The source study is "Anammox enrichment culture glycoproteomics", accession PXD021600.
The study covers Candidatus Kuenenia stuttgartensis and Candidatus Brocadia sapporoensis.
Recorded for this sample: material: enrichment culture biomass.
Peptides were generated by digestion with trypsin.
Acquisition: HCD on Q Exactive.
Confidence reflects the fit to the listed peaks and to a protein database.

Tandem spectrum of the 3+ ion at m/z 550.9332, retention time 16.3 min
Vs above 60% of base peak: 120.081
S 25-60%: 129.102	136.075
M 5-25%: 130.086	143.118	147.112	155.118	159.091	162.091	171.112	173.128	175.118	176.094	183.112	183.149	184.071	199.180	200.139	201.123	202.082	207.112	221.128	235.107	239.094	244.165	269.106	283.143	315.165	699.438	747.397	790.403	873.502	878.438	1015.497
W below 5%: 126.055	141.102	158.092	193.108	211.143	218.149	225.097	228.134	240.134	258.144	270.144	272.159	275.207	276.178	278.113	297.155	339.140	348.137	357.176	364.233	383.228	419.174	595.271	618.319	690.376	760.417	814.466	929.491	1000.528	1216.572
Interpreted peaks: [(175.118, "y1"), (690.376, "y6"), (747.397, "y7"), (878.438, "y8"), (1015.497, "y9"), (1216.572, "y11"), (235.107, "b2"), (158.092, "y1-NH3"), (207.112, "a2"), (297.155, "int(TVN-H2O)"), (315.165, "int(TVN)"), (339.140, "int(NSH)"), (120.081, "imm(F)")]
Candidate: FSTVNSHMGTSLVDR [firm, 99%]
Mods: none; Mass error: -3.3 ppm; Explained intensity: 39%; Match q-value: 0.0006; Source protein: Putative hydroxylamine oxidoreductase hao (hao, Q1Q7J1); Observed mass: 1649.778 Da